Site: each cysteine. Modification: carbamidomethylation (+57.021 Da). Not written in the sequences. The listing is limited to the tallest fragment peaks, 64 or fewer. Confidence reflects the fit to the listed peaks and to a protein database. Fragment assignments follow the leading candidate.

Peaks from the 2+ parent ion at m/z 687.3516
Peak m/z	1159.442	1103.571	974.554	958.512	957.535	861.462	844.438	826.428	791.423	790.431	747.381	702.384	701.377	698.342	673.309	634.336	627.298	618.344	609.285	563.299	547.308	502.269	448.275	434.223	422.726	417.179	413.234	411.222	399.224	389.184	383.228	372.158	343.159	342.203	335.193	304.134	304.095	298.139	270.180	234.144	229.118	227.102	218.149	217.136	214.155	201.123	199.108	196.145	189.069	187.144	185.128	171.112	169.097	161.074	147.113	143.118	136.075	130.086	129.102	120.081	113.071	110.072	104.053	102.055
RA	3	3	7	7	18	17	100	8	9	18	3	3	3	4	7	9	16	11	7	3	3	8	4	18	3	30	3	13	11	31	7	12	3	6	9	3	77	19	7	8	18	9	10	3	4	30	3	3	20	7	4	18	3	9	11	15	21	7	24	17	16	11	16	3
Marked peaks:
m/z 147.113: y1+ +K
m/z 218.149: y2+ +A
m/z 434.223: y4+ +TD
m/z 547.308: y5+ +I
m/z 618.344: y6+ +A
m/z 747.381: y7+ +E
m/z 844.438: y8+ +P
m/z 422.726: y8++
m/z 189.069: b2+ +GM
m/z 304.095: b3+ +D
m/z 417.179: b4+ +I
m/z 129.102: y1-H2O+
m/z 130.086: y1-NH3+
m/z 201.123: y2-NH3+
m/z 826.428: y8-H2O+
m/z 161.074: a2+
m/z 389.184: a4+
m/z 185.128: int(AI)
m/z 199.108: int(PE-CO)
m/z 227.102: int(PE)
m/z 229.118: int(DI)
m/z 298.139: int(PEA)
m/z 342.203: int(DII)
m/z 411.222: int(IPEA)
m/z 627.298: int(PEAITD)
m/z 102.055: imm(E)
m/z 104.053: imm(M)
Sequence: GMDIIPEAITDAK
Chance of being right: 99%
Other contenders: none in contention
Theoretical neutral mass: 1372.6908 Da
Precursor mass error: -1.6 ppm
Bonds covered: 10 of 12
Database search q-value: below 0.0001
Probable second peptide in the scan: AVVELAGVADITSK, 2+, precursor 686.89. Ions: b2+ 171.112, y2+ 234.144, b3+ 270.180, y3+ 335.193, b4+ 399.224, y4+ 448.275, y5+ 563.299, y6+ 634.336, y8+ 790.431, y9+ 861.462, y10+ 974.554

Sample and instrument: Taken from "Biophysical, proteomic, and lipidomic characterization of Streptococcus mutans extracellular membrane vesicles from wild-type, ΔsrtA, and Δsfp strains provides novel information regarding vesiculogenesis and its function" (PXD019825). Origin (species): Streptococcus mutans serotype C. Experimental condition: material: cytoplasmic membrane; medium: Terleckyj defined medium; genotype: srtA deletion. Digest: trypsin. MS/MS acquired on Q Exactive HF.